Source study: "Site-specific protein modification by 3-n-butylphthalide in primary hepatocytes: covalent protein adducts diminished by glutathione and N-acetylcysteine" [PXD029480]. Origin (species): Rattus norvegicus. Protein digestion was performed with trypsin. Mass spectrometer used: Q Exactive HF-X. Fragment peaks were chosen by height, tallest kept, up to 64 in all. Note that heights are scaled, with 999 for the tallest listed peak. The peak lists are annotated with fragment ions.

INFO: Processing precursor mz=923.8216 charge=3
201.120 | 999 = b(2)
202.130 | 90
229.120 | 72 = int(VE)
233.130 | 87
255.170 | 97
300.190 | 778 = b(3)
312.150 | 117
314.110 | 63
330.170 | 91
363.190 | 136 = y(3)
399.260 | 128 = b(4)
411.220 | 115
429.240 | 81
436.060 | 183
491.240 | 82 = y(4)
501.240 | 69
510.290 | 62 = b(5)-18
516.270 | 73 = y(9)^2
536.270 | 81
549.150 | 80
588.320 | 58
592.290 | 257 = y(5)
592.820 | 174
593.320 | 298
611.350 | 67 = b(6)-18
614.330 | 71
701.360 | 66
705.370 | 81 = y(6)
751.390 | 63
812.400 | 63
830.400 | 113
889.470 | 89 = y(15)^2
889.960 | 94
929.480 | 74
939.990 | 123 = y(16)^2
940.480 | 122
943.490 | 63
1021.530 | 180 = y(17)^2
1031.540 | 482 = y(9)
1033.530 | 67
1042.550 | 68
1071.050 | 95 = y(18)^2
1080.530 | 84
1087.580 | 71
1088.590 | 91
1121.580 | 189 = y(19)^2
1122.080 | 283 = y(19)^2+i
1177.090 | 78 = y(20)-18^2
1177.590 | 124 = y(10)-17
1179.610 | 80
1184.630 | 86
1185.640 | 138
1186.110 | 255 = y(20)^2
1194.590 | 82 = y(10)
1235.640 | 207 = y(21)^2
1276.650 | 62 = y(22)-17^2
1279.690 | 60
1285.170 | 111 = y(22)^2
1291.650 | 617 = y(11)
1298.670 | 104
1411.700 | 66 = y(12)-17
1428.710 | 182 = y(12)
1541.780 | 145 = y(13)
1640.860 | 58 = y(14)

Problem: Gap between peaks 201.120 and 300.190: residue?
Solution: The residue matching the gap of 99.070 is valine (V), residue mass 99.068.

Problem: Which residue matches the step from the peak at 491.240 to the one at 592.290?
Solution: The step is 101.050; threonine (T) has residue mass 101.048 and matches it.

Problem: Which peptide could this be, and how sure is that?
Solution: SIVVETVYTHVLHPYPTQITQSEK
Certainty: 0.99
Not ruled out: n/a

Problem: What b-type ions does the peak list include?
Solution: b2, b3 and b4.

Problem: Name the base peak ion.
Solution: At m/z 201.120 the ion is b(2), which denotes the first 2 residues (SI), charge 1+.

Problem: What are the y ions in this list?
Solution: y3, y4, y5, y6, y9, y10, y11, y12, y13, y14, y15, y16, y17, y18, y19, y20, y21 and y22.

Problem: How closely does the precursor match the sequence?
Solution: The m/z calculates to 923.8201, so the error is +1.6 ppm.